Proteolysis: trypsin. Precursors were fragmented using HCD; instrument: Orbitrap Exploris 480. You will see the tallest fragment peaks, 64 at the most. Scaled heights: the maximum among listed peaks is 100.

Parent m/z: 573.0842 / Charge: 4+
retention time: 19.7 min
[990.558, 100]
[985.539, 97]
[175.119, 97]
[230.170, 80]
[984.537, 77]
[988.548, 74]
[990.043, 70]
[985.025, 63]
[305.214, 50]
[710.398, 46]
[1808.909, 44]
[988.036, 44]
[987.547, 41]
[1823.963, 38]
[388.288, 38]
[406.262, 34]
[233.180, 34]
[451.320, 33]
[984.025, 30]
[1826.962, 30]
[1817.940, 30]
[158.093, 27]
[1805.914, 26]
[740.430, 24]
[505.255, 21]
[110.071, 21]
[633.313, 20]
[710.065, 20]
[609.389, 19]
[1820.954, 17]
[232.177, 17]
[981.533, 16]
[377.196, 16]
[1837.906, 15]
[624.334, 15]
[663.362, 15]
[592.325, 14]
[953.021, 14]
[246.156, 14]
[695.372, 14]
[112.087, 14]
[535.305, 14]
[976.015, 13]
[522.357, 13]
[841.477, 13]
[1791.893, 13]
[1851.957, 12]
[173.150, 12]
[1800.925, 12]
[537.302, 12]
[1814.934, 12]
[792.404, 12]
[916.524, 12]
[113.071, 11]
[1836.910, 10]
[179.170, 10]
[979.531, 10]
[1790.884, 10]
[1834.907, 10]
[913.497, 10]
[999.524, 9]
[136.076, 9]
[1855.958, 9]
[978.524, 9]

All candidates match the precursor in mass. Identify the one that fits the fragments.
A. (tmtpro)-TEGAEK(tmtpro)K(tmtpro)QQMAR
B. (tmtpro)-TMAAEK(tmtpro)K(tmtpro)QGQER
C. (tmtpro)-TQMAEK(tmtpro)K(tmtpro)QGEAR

Answer: A

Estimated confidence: 99%
Fragment matches: 175.119 -> y1, 246.156 -> y2, 377.196 -> y3, 505.255 -> y4, 633.313 -> y5, 406.262 -> b1, 535.305 -> b2, 592.325 -> b3, 663.362 -> b4, 792.404 -> b5, 158.093 -> y1-NH3, 112.087 -> immonium R-NH3, 305.214 -> intact tag